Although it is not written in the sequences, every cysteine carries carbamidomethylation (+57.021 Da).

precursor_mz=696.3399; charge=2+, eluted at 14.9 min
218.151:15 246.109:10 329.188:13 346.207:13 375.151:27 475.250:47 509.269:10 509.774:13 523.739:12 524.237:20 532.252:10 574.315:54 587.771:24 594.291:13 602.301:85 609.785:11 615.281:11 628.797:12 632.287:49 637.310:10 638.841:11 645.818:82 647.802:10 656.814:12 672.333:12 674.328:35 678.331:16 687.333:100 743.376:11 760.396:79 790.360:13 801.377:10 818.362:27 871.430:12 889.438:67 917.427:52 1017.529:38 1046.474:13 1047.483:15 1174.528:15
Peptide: TSGEKEWVEQAK, probability 99%
PTMs: none
Molecular formula: C60H94N16O22
Monoisotopic mass: 1390.6729 Da
Precursor error: -5.5 ppm
Cleavages seen: 10 of 11
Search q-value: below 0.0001
Neutral mass: 1390.665 Da
Residues whose order the peaks leave open: A11-K12
Marked peaks: {"218.15": "y_2 +AK", "346.21": "y_3 +Q", "475.25": "y_4 +E", "574.32": "y_5 +V", "760.40": "y_6 +W", "889.44": "y_7 +E", "1017.53": "y_8 +K", "509.27": "y_8^2", "602.30": "y_10^2 +GE", "645.82": "y_11^2 +S", "246.11": "b_3 +TSG", "375.15": "b_4 +E", "632.29": "b_6 +KE", "818.36": "b_7 +W", "917.43": "b_8 +V", "1046.47": "b_9 +E", "523.74": "b_9^2", "1174.53": "b_10 +Q", "587.77": "b_10^2", "743.38": "y_6-NH3", "871.43": "y_7-H2O", "637.31": "y_11-NH3^2", "687.33": "parent-H2O^2", "509.77": "y_8^2 isotope", "1047.48": "b_9 isotope"}

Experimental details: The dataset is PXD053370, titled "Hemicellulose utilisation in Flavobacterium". The sample was obtained from Flavobacterium sp. F52. Recorded for this sample: strain: DSM2064 (UW101); material: whole cells; medium: minimal A medium with xyloglucan. Peptides were produced with trypsin as the protease. Measurements were performed with Orbitrap Fusion as the instrument.